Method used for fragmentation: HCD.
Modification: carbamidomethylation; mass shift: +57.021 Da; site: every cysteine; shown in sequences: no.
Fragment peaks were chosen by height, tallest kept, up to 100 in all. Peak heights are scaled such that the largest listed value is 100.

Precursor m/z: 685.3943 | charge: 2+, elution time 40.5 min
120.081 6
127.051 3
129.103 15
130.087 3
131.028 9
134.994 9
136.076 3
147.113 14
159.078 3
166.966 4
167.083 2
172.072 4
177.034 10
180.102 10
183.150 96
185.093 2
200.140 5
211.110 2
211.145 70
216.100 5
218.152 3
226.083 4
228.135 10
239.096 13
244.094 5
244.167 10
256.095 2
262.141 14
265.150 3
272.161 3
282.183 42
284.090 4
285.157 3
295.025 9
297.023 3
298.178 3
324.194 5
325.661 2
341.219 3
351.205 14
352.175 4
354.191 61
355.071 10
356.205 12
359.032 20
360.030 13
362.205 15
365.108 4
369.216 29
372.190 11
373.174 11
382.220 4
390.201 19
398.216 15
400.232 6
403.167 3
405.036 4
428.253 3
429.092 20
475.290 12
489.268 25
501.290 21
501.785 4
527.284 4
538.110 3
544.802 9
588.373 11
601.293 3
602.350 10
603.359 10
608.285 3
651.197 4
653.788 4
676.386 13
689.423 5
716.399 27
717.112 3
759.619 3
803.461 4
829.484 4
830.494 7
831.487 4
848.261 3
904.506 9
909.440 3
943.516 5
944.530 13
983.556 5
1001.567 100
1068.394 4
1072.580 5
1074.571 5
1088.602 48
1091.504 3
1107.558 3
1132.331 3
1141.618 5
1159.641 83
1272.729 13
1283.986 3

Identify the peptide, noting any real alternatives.
- PLASPTNTLLGSAK | 99%

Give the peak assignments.
y1-H2O 129.103 | y1-NH3 130.087 | y1 147.113 | internal-AS 159.078 | internal-SP-H2O 167.083 | a2 183.150 | internal-SP 185.093 | y2-H2O 200.140 | b2 211.145 | internal-TN 216.100 | y2 218.152 | internal-LAS 272.161 | b3 282.183 | a4 341.219 | b4-H2O 351.205 | y4 362.205 | b4 369.216 | y5 475.290 | y10++ 501.290 | internal-PTNTL 527.284 | y11++ 544.802 | y6 588.373 | parent-H2O++ 676.386 | y7 689.423 | y8 803.461 | y9 904.506 | y10-H2O 983.556 | y10 1001.567 | y11 1088.602 | y12-H2O 1141.618 | y12 1159.641 | y13 1272.729

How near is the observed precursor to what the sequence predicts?
Error +9.3 ppm vs. calculated m/z 685.3879.

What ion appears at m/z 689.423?
It is y7 at m/z 689.423: the last 7 residues (TLLGSAK), charge 1+.